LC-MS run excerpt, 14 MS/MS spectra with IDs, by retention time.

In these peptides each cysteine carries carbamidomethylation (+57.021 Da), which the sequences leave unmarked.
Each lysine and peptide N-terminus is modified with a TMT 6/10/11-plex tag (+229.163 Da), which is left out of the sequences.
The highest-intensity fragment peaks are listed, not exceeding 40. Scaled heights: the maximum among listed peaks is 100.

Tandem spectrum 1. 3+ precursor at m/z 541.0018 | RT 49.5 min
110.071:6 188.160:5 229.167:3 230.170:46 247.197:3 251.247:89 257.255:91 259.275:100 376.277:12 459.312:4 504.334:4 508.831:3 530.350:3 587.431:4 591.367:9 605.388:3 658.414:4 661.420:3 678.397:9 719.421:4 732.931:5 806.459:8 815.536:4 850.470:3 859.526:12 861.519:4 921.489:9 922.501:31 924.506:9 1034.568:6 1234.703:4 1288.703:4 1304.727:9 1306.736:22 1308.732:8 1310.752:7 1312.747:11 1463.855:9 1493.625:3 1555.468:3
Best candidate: KLDQSSQK
Match confidence: 90%
Could also be: n/a
PTMs: only the fixed ones; Chemical formula: C62[13C]12H128N15[15N]3O21; Calculated monoisotopic mass: 1619.9815 Da; Cleavages seen: 7 of 7; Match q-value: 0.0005; Protein: DUF4455 domain-containing protein (MGAL_10B074286, A0A8B6C920)
Peak assignments: y1 +K (376.277) | y2 +Q (504.334) | y3 +S (591.367) | y4 +S (678.397) | y5 +Q (806.459) | y6 +D (921.489) | y7 +L (1034.568) | b1 +K (587.431) | b3 +LD (815.536) | intact tag (230.170)

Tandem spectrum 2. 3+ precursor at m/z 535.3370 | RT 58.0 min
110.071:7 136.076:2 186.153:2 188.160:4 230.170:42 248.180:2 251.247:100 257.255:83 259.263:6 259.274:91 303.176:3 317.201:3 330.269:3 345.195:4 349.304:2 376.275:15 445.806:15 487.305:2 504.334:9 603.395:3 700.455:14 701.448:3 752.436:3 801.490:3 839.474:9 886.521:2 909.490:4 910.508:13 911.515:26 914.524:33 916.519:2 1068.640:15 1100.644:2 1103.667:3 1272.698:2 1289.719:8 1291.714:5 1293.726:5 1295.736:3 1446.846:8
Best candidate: DKTTPVQK
Match confidence: 90%
Could also be: n/a
PTMs: only the fixed ones; Chemical formula: C63[13C]12H129N14[15N]3O20; Calculated monoisotopic mass: 1602.9913 Da; Cleavages seen: 6 of 7; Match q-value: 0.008; Protein: Switch-associated protein 70 (MGAL_10B070458, A0A8B6D515)
Peak assignments: y1 +K (376.275) | y2 +Q (504.334) | y3 +V (603.395) | y4 +P (700.455) | y5 +T (801.490) | b1 +D (345.195) | y2-NH3 (487.305) | a1 (317.201) | intact tag (230.170)

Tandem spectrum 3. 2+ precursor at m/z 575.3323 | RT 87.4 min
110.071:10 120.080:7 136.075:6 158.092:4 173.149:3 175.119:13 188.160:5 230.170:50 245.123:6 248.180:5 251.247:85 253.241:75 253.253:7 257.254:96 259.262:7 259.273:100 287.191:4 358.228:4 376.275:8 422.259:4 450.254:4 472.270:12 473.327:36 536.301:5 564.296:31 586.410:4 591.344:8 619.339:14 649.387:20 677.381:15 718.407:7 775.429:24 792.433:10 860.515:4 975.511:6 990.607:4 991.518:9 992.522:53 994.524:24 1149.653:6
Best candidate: QNFVGLSR
Match confidence: 90%
Could also be: n/a
PTMs: only the fixed ones; Chemical formula: C48[13C]4H85N14[15N]O14; Calculated monoisotopic mass: 1148.6505 Da; Cleavages seen: 6 of 7; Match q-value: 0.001; Protein: Malate dehydrogenase, cytoplasmic (MGAL_10B021662, A0A8B6C578)
Peak assignments: y1 +R (175.119) | y7 (792.433) | b1 +Q (358.228) | b2 +N (472.270) | b3 +F (619.339) | b4 +V (718.407) | b5 +G (775.429) | y1-NH3 (158.092) | y2-NH3 (245.123) | a3 (591.344) | precursor (1149.653) | immonium F (120.080) | intact tag (230.170)

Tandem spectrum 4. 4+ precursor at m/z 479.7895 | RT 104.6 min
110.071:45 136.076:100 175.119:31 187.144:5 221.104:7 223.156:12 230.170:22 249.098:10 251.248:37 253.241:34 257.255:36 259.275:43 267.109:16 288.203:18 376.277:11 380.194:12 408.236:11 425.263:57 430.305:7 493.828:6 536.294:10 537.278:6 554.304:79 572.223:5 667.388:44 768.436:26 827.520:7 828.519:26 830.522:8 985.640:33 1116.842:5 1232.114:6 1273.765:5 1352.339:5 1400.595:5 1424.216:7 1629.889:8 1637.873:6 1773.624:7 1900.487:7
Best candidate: KVIADYTLEHIR
Match confidence: 99%
Could also be: n/a
PTMs: only the fixed ones; Chemical formula: C82[13C]8H148N20[15N]2O23; Calculated monoisotopic mass: 1915.1297 Da; Cleavages seen: 7 of 11; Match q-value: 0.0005; Protein: Transglutaminase-like domain-containing protein (MGAL_10B060669, A0A8B6EUR9)
Peak assignments: y1 +R (175.119) | y2 +I (288.203) | y3 +H (425.263) | y4 +E (554.304) | y5 +L (667.388) | y6 +T (768.436) | b5 (985.640) | y3-NH3 (408.236) | y4-H2O (536.294) | y4-NH3 (537.278) | internal EH-H2O (249.098) | internal EH (267.109) | internal LEH (380.194) | immonium H (110.071) | immonium Y (136.076) | intact tag (230.170)

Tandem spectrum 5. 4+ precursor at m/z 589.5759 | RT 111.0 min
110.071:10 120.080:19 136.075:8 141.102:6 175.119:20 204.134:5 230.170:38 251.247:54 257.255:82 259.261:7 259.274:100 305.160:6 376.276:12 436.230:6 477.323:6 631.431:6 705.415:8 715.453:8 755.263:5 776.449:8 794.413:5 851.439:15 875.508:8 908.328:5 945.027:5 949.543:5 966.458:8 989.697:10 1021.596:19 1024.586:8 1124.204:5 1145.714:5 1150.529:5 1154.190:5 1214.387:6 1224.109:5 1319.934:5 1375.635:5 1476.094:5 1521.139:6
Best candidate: KAFLEADRDGSGTLNFR
Match confidence: 90%
Could also be: n/a
PTMs: only the fixed ones; Chemical formula: C98[13C]8H169N27[15N]2O31; Calculated monoisotopic mass: 2354.2748 Da; Cleavages seen: 5 of 16; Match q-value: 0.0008
Peak assignments: y1 +R (175.119) | y3 +NF (436.230) | y7 (794.413) | y8 +G (851.439) | y9 +D (966.458) | y2-NH3 (305.160) | immonium F (120.080) | intact tag (230.170)

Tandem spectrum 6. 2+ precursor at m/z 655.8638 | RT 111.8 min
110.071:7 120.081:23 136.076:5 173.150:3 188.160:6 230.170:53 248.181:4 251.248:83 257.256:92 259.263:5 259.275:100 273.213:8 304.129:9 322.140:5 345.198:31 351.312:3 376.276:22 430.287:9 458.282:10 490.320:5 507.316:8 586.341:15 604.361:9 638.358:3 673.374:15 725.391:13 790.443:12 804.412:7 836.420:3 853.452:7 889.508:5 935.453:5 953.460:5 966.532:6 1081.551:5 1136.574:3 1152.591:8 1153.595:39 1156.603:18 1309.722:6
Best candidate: DIQSMMK
Match confidence: 99%
Could also be: n/a
PTMs: only the fixed ones; Chemical formula: C50[13C]8H101N11[15N]2O16S2; Calculated monoisotopic mass: 1309.7140 Da; Cleavages seen: 6 of 6; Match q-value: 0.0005; Protein: Receptor-interacting serine/threonine-protein kinase 5 (MGAL_10B022199, A0A8B6D3Z5)
Peak assignments: y1 +K (376.276) | y2 +M (507.316) | y3 +M (638.358) | y4 +S (725.391) | y5 +Q (853.452) | y6 +I (966.532) | b1 +D (345.198) | b2 +I (458.282) | b3 +Q (586.341) | b4 +S (673.374) | b5 +M (804.412) | b6 +M (935.453) | y5-NH3 (836.420) | a2 (430.287) | intact tag (230.170)

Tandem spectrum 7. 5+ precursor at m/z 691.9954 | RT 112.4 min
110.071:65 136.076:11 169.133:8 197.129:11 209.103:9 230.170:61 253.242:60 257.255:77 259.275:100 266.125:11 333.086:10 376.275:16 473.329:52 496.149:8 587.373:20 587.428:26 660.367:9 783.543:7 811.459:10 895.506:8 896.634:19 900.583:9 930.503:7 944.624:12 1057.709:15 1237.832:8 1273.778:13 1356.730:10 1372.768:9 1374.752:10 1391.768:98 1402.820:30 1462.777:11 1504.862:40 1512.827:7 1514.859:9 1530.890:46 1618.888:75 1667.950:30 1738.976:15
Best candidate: KPVIYCGDLNVAHQETDLKNPK
Match confidence: 99%
Could also be: n/a
PTMs: only the fixed ones; Chemical formula: C143[13C]16H259N35[15N]4O43S; Calculated monoisotopic mass: 3454.9418 Da; Cleavages seen: 16 of 21; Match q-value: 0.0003
Peak assignments: y1 +K (376.275) | y2 +P (473.329) | y3 +N (587.373) | y4 +K (944.624) | y5 +L (1057.709) | y7 +TD (1273.778) | y8 +E (1402.820) | y9 +Q (1530.890) | y10 +H (1667.950) | y11 +A (1738.976) | b1 +K (587.428) | b3 +PV (783.543) | b4 +I (896.634) | b8 (1391.768) | b9 +L (1504.862) | b10 +N (1618.888) | b8-NH3 (1374.752) | internal PV-CO (169.133) | internal PV (197.129) | internal AH (209.103) | internal HQ (266.125) | internal CGD (333.086) | internal YCGD (496.149) | immonium H (110.071) | immonium Y (136.076) | intact tag (230.170)

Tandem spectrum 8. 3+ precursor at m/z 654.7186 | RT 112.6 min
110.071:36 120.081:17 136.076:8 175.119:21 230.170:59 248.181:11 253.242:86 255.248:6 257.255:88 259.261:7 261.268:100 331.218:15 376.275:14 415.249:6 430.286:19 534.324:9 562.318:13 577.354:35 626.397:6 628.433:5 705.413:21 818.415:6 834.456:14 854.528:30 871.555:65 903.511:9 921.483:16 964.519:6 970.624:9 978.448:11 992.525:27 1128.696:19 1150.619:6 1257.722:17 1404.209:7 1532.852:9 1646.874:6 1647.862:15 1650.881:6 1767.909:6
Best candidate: TVFQESAVPEIKR
Match confidence: 99%
Could also be: n/a
PTMs: only the fixed ones; Chemical formula: C83[13C]8H150N20[15N]2O25; Calculated monoisotopic mass: 1961.1352 Da; Cleavages seen: 9 of 12; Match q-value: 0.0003; Protein: Uncharacterized protein (MGAL_10B005902, A0A8B6GYD3)
Peak assignments: y1 +R (175.119) | y5 (871.555) | y6 +V (970.624) | y8 +SA (1128.696) | y11 +FQE (1532.852) | b1 +T (331.218) | b2 +V (430.286) | b3 +F (577.354) | b4 +Q (705.413) | b5 +E (834.456) | b6 +S (921.483) | b7 +A (992.525) | y3-NH3 (628.433) | y5-NH3 (854.528) | immonium F (120.081) | intact tag (230.170)

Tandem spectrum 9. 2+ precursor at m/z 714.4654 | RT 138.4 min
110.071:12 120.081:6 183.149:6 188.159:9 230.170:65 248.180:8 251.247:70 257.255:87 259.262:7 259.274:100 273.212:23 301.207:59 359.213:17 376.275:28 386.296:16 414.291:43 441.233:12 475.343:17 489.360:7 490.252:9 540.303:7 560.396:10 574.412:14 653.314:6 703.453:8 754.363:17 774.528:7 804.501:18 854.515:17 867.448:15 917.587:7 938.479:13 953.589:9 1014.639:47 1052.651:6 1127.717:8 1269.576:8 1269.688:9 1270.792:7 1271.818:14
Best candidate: ALPLTEVVK
Match confidence: 99%
Could also be: n/a
PTMs: only the fixed ones; Chemical formula: C61[13C]8H120N12[15N]2O17; Calculated monoisotopic mass: 1426.9165 Da; Cleavages seen: 8 of 8; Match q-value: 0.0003; Protein: E1 ubiquitin-activating enzyme (MGAL_10B049942, A0A8B6GA17)
Peak assignments: y1 +K (376.275) | y2 +V (475.343) | y3 +V (574.412) | y4 +E (703.453) | y5 +T (804.501) | y6 +L (917.587) | y7 +P (1014.639) | y8 +L (1127.717) | b1 +A (301.207) | b2 +L (414.291) | b6 (854.515) | b7 +V (953.589) | b8 +V (1052.651) | a1 (273.212) | a2 (386.296) | internal PLTE (441.233) | internal PLTEV (540.303) | intact tag (230.170)
Further peaks fit a co-eluting peptide: EMYTLALK [z=2] - y2 (489.360) | b2 (490.252) | y3 (560.396) | b3 (653.314) | b4 (754.363) | y5 (774.528) | b5 (867.448) | b6 (938.479)

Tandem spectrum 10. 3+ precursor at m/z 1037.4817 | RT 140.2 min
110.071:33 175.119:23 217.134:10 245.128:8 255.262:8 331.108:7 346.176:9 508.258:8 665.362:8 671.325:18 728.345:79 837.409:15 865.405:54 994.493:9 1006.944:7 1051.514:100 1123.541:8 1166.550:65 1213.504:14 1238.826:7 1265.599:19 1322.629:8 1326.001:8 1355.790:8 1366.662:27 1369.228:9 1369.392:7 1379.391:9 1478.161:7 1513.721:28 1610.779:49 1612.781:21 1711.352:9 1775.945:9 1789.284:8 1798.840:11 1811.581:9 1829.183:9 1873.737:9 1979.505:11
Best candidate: DYYGHCTSVSTPFTVDGGGNTVYLDR
Match confidence: 99%
Could also be: n/a
PTMs: only the fixed ones; Chemical formula: C133[13C]4H201N34[15N]O46S; Calculated monoisotopic mass: 3109.4290 Da; Cleavages seen: 15 of 25; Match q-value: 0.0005; Protein: Uncharacterized protein (MGAL_10B030133, A0A8B6GHG6)
Peak assignments: y1 +R (175.119) | y5 (665.362) | y9 (994.493) | y10 +G (1051.514) | y11 +D (1166.550) | y12 +V (1265.599) | y13 +T (1366.662) | y14 +F (1513.721) | y15 +P (1610.779) | y17 +ST (1798.840) | b2 +DY (508.258) | b3 +Y (671.325) | b4 +G (728.345) | b5 +H (865.405) | b8 +CTS (1213.504) | a5 (837.409) | internal PF-CO (217.134) | internal PF (245.128) | internal TPF (346.176) | immonium H (110.071)

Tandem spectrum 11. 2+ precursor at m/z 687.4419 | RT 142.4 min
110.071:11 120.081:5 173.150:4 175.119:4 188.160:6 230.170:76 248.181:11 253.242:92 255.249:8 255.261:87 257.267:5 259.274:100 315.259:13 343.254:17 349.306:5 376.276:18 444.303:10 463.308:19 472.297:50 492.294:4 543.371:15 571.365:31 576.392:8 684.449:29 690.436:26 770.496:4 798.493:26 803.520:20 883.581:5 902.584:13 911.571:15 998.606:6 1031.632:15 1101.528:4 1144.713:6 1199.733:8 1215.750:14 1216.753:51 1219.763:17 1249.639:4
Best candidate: LEVINLSK
Match confidence: 99%
Could also be: n/a
PTMs: only the fixed ones; Chemical formula: C57[13C]8H114N12[15N]2O17; Calculated monoisotopic mass: 1372.8695 Da; Cleavages seen: 7 of 7; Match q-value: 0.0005; Protein: Cilia- and flagella-associated protein 58 central coiled coil domain-containing protein (MGAL_10B051439, A0A8B6DNA9)
Peak assignments: y1 +K (376.276) | y2 +S (463.308) | y3 +L (576.392) | y4 +N (690.436) | y5 +I (803.520) | y6 +V (902.584) | y7 +E (1031.632) | b1 +L (343.254) | b2 +E (472.297) | b3 +V (571.365) | b4 +I (684.449) | b5 +N (798.493) | b6 +L (911.571) | b7 +S (998.606) | a1 (315.259) | a2 (444.303) | a3 (543.371) | a5 (770.496) | a6 (883.581) | intact tag (230.170)

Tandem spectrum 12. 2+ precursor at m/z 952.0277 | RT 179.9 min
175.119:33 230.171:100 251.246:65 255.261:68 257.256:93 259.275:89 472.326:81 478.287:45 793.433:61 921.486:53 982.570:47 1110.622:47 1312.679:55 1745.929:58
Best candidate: FTISDQPQGIDALLR
Match confidence: 90%
Could also be: n/a
PTMs: only the fixed ones; Chemical formula: C82[13C]4H140N21[15N]O26; Calculated monoisotopic mass: 1902.0414 Da; Cleavages seen: 6 of 14; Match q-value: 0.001
Peak assignments: y1 +R (175.119) | y4 +ALL (472.326) | y9 (982.570) | y10 +Q (1110.622) | y12 +SD (1312.679) | b2 +FT (478.287) | b5 +ISD (793.433) | b6 +Q (921.486) | intact tag (230.171)

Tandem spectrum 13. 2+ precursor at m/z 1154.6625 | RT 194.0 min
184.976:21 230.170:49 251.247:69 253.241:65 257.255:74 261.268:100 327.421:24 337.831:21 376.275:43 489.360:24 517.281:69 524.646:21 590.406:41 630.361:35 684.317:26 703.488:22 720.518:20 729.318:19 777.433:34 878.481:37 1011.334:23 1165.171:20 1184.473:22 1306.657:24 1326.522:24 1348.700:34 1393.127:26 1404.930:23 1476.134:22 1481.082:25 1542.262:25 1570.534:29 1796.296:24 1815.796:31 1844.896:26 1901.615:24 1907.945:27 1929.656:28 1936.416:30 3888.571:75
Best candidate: ATDLFTINQDSGIITLK
Match confidence: 99%
Could also be: n/a
PTMs: only the fixed ones; Chemical formula: C98[13C]8H176N22[15N]2O32; Calculated monoisotopic mass: 2307.3092 Da; Cleavages seen: 9 of 16; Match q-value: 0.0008; Protein: Protocadherin Fat 4 (MGAL_10B068602, A0A8B6FW24)
Peak assignments: y1 +K (376.275) | y2 +L (489.360) | y3 +T (590.406) | y4 +I (703.488) | b3 +ATD (517.281) | b4 +L (630.361) | b5 +F (777.433) | b6 +T (878.481) | b10 (1348.700) | intact tag (230.170)

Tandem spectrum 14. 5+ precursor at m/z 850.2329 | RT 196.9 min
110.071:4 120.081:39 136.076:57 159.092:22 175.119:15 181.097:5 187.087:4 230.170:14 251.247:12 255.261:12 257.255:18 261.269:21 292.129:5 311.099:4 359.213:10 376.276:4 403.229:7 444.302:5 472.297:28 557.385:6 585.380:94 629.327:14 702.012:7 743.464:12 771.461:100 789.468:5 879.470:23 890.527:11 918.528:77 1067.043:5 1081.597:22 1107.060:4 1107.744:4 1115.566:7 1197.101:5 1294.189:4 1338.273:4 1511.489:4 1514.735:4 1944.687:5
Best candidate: ELLWFYQDGCSLIYPDKFEAYRDHIPEVER
Match confidence: 90%
Could also be: n/a
PTMs: only the fixed ones; Chemical formula: C191[13C]8H290N44[15N]2O55S; Calculated monoisotopic mass: 4246.1239 Da; Cleavages seen: 13 of 29; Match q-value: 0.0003
Peak assignments: y1 +R (175.119) | y3 +VE (403.229) | y5 +PE (629.327) | y7 +HI (879.470) | y15²⁺ (1067.043) | y16²⁺ +P (1115.566) | y17²⁺ +Y (1197.101) | b1 +E (359.213) | b2 +L (472.297) | b3 +L (585.380) | b4 +W (771.461) | b5 +F (918.528) | b6 +Y (1081.597) | y16-NH3²⁺ (1107.060) | a2 (444.302) | a3 (557.385) | a4 (743.464) | internal YQ (292.129) | immonium H (110.071) | immonium F (120.081) | immonium Y (136.076) | immonium W (159.092) | intact tag (230.170)

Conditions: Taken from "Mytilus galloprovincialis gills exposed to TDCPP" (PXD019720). Source species: Mytilus galloprovincialis. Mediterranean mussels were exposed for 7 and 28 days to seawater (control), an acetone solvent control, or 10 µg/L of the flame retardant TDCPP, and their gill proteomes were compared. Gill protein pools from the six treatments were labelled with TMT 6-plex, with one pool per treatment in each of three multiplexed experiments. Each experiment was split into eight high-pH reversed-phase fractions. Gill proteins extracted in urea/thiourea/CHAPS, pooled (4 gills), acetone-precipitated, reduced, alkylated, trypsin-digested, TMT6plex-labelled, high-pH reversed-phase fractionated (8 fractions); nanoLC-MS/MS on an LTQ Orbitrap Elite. Conditions of this sample: run type: fraction series; material: gills; mixed conditions: control, solvent control (acetone) and TDCPP 10 µg/L at 7 and 28 days; extract: high pH reversed-phase peptide fraction; fraction: fraction 6. The enzyme used for digestion was trypsin. The instrument in this experiment was LTQ Orbitrap Elite.